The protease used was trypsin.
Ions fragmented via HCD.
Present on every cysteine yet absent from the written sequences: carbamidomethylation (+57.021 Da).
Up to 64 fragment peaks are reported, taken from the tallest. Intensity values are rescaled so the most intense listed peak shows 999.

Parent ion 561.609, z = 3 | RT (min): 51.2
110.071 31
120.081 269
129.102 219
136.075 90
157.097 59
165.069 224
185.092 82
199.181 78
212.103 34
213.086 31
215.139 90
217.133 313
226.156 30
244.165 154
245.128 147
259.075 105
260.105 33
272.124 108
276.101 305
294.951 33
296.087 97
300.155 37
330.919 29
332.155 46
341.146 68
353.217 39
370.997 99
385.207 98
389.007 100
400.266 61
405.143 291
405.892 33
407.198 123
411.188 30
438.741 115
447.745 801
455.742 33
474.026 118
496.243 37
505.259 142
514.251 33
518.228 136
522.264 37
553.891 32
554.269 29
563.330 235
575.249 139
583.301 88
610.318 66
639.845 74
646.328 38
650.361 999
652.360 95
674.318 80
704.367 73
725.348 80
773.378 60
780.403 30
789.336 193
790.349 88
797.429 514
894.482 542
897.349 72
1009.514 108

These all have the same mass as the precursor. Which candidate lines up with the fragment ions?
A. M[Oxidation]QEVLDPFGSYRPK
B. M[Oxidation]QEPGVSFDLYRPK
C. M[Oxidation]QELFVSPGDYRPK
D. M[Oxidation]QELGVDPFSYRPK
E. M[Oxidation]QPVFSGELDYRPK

Option D. Tally of matched b and y ions: 8 for A, 7 for B, 9 for C, 17 for D and 5 for E.

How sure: almost certain, 99%
What each peak is: y(2)+ at 244.165 | y(3)+ at 400.266 | y(4)+ at 563.330 | y(5)+ at 650.361 | y(6)+ at 797.429 | y(7)+ at 894.482 | y(7)++ at 447.745 | y(8)+ at 1009.514 | y(8)++ at 505.259 | y(10)++ at 583.301 | y(11)++ at 639.845 | y(12)++ at 704.367 | b(2)+ at 276.101 | b(3)+ at 405.143 | b(4)+ at 518.228 | b(5)+ at 575.249 | b(6)+ at 674.318 | y(1)-H2O+ at 129.102 | y(2)-H2O+ at 226.156 | y(6)-NH3+ at 780.403 | y(7)-H2O++ at 438.741 | b(2)-CH4SO+ at 212.103 | b(2)-NH3+ at 259.075 | b(3)-CH4SO+ at 341.146 | b(6)-CH4SO+ at 610.318 | b(7)-CH4SO+ at 725.348 | int. GV at 157.097 | int. DP-CO at 185.092 | int. DP at 213.086 | int. PF-CO at 217.133 | int. PF at 245.128 | int. GVD at 272.124 | int. ELG at 300.155 | int. LGVD at 385.207 | int. FSYR at 554.269 | F immonium at 120.081 | Y immonium at 136.075